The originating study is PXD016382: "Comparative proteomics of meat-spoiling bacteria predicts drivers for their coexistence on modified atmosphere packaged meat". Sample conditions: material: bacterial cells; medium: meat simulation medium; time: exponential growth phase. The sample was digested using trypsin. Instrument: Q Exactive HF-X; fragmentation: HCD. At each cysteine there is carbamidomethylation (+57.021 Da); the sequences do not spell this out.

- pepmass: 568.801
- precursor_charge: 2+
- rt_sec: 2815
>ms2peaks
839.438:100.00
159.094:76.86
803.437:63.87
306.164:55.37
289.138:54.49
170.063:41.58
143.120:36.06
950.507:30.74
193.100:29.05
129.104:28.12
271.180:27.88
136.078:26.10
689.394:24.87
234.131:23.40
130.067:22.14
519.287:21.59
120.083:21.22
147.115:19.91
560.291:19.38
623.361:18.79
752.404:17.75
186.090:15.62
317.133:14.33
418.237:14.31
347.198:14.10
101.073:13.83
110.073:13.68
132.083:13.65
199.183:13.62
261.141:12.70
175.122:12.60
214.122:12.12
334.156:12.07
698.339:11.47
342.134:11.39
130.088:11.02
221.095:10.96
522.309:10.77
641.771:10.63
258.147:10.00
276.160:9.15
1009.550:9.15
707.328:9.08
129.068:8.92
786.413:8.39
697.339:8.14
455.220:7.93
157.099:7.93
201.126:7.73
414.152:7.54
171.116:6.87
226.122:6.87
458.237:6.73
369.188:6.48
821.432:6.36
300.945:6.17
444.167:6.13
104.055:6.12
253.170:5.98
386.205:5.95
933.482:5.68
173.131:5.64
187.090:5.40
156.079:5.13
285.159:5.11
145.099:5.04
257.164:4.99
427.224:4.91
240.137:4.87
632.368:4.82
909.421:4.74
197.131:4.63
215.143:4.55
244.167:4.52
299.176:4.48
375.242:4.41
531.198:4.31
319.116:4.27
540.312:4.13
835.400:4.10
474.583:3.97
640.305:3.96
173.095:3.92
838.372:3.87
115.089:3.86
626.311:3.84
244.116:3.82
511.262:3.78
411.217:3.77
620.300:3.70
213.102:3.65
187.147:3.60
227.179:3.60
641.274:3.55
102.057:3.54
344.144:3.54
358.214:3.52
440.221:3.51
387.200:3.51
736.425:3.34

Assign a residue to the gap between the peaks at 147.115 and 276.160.
That is a gap of 129.045, so it matches glutamate (E) (residue mass 129.043).

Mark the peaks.
147.115: y1 +K
276.160: y2 +E
347.198: y3 +A
418.237: y4 +A
519.287: y5 +T
632.368: y6 +L
689.394: y7 +G
803.437: y8 +N
950.507: y9 +F
334.156: b2 +WF
129.104: y1-H2O
130.088: y1-NH3
258.147: y2-H2O
786.413: y8-NH3
933.482: y9-NH3
306.164: a2
560.291: precursor-NH3(2+)
285.159: NGL internal
102.057: imm(E)
120.083: imm(F)
159.094: imm(W)

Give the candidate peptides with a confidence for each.
WFNGLTAAEK
P(correct): 99%
Likely interfering peptide: GAGISETFTVR (2+), giving b2 129.068, y1 175.122, b3 186.090, b4 299.176, y3 375.242, y4 522.309, y5 623.361, y6 752.404, y7 839.438, y9 1009.550